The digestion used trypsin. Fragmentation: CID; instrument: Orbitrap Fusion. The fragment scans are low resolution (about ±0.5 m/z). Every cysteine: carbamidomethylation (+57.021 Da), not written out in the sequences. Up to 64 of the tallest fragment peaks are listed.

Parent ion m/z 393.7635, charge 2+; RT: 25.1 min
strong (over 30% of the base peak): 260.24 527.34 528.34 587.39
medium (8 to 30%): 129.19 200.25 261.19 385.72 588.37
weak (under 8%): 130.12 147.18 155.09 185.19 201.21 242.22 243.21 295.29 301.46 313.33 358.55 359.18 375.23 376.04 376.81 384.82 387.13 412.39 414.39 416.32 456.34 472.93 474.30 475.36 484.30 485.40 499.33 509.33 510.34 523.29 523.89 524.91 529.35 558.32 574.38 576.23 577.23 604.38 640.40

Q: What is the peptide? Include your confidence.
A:
* AKIVDIK	0.90

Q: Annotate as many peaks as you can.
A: 527.34 [b5], 260.24 [y2], 587.39 [y5], 528.34 [b5 13C], 588.37 [y5 13C], 129.19 [y1-H2O], 200.25 [b2], 385.72 [parent-NH3++], 474.30 [y4], 242.22 [y2-H2O], 313.33 [b3], 147.18 [y1], 509.33 [b5-H2O], 375.23 [y3], 412.39 [b4], 640.40 [b6], 475.36 [y4 13C]

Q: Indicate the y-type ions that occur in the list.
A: y1, y2, y3, y4 and y5.

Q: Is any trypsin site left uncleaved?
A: The sequence shows 1: after K2.

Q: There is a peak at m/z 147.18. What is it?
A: The peak at m/z 147.18 is the ion y1, which here means the last residue (K), charge 1+.